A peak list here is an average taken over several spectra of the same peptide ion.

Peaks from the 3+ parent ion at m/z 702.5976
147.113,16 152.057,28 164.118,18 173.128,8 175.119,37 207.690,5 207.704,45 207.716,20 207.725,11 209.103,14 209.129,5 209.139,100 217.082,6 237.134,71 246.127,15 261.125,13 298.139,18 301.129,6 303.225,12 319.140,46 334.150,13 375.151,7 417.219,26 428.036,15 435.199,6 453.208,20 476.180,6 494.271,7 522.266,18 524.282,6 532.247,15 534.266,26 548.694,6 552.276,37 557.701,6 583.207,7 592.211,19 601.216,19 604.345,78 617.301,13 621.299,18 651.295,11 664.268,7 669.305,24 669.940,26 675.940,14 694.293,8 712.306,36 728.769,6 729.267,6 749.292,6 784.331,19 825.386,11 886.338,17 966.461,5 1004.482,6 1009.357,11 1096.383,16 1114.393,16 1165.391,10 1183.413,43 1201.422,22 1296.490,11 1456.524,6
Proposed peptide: HVDTVC(cam)IS(ph)SY(ph)DHDNQR (tentative, 55%) / HVDTVC(cam)ISS(ph)Y(ph)DHDNQR (tentative, 40%) / HVDTVC(cam)IS(ph)S(ph)YDHDNQR (doubtful, 5%)
Source protein: Xanthine-guanine phosphoribosyltransferase (gpt, P0A9M5) | Protein positions: 54-69 | Organism: Escherichia coli
Assigned peaks (best match):
209.139: a2
237.134: b2
1183.413: y9-H3PO4
175.119: y1
552.276: b5
712.306: b6
534.266: b5-H2O
669.940: precursor-H3PO4+++
417.219: y3
669.305: y5
453.208: b4
592.211: y9-H3PO4++
784.331: y6
886.338: y14-H3PO4++
1114.393: y8
1096.383: y8-H2O
532.247: y4
334.150: b3-H2O
825.386: b7
651.295: y5-H2O
1296.490: y10-H3PO4
1009.357: y7-H2O
694.293: b6-H2O
729.267: y11-H3PO4++ isotope
557.701: y8++
728.769: y11-H3PO4++
476.180: internal-DTVC(cam)
1456.524: y11-H3PO4
217.082: internal-DT
435.199: b4-H2O
548.694: y8-H2O++
524.282: a5

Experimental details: The sample analysed here came from Escherichia coli. The data were collected using HCD fragmentation.